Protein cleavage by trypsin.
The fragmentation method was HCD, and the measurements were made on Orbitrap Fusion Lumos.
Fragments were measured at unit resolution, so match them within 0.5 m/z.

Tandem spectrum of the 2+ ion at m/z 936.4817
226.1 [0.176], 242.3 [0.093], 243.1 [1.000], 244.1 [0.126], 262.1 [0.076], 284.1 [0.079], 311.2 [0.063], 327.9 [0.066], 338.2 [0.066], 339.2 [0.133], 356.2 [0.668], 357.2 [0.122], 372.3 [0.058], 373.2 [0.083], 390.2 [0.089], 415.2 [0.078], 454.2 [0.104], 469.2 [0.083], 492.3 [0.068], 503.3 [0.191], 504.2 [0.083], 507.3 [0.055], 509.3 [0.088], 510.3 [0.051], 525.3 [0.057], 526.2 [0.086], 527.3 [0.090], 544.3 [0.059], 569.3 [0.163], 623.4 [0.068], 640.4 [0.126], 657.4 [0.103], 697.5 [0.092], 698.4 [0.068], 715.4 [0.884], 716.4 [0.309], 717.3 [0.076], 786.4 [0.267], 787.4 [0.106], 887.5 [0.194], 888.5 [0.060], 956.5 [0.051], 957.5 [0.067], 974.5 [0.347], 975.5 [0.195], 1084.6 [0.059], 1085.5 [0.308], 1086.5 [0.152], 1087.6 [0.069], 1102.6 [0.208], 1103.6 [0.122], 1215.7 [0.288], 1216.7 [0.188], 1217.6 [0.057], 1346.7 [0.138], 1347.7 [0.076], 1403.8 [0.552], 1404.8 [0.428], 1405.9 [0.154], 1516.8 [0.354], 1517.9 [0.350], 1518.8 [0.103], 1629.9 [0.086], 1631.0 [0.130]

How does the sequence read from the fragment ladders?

A neutral mass of 1870.949 Da follows from the precursor at m/z 936.4817 with charge 2+.

y series | from C-terminus | start H2O + H+ (19.018):
y2 262.1: +243.1 = possibly D + K/Q, or E + N, or G + W, or R + S
y3 390.2: +128.1 = K/Q
y4 503.3: +113.1 = L/I
y6 715.4: +212.1 = possibly D + P, or L/I + V
y7 786.4: +71.0 = A
y8 887.5: +101.1 = T
y9 974.5: +87.0 = S
y10 1102.6: +128.1 = K/Q
y11 1215.7: +113.1 = L/I
y12 1346.7: +131.0 = M
y13 1403.8: +57.1 = G
y14 1516.8: +113.0 = L/I
y15 1629.9: +113.1 = L/I
The gap from the last y ion to the whole peptide (MH+) is 242.1, which corresponds to possibly E + L/I, or K/Q + N

b ladder as read from the N-terminus, with a proton (1.007) as the base:
b2 243.1: +242.1 = possibly E + L/I, or K/Q + N
b3 356.2: +113.1 = L/I
b4 469.2: +113.0 = L/I
b5 526.2: +57.0 = G
b6 657.4: +131.2 = M

These singly charged ions give only part of the sequence: [gap 242.1]LLGML(K/Q)STA[gap 212.1]L(K/Q)[gap 243.1]. L is written for L/I.

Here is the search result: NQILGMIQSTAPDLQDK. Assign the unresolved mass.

242.1 Da is NQ, whose residues add up to 242.102.
212.1 Da is PD, whose residues add up to 212.080.
243.1 Da is DK, whose residues add up to 243.122.
The whole peptide comes to 1870.946 Da, against 1870.949 measured.

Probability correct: 99%
Explained peaks: 226.1 b2-NH3 | 243.1 b2 | 262.1 y2 | 338.2 b3-H2O | 339.2 b3-NH3 | 356.2 b3 | 357.2 b3 13C | 372.3 y3-H2O | 373.2 y3-NH3 | 390.2 y3 | 469.2 b4 | 503.3 y4 | 504.2 y4 13C | 509.3 b5-NH3 | 526.2 b5 | 640.4 b6-NH3 | 657.4 b6 | 697.5 y6-H2O | 715.4 y6 | 716.4 y6 13C | 786.4 y7 | 787.4 y7 13C | 887.5 y8 | 888.5 y8 13C | 956.5 y9-H2O | 974.5 y9 | 975.5 y9 13C | 1084.6 y10-H2O | 1085.5 y10-NH3 | 1102.6 y10 | 1103.6 y10 13C | 1215.7 y11 | 1216.7 y11 13C | 1346.7 y12 | 1347.7 y12 13C | 1403.8 y13 | 1404.8 y13 13C | 1516.8 y14 | 1517.9 y14 13C | 1629.9 y15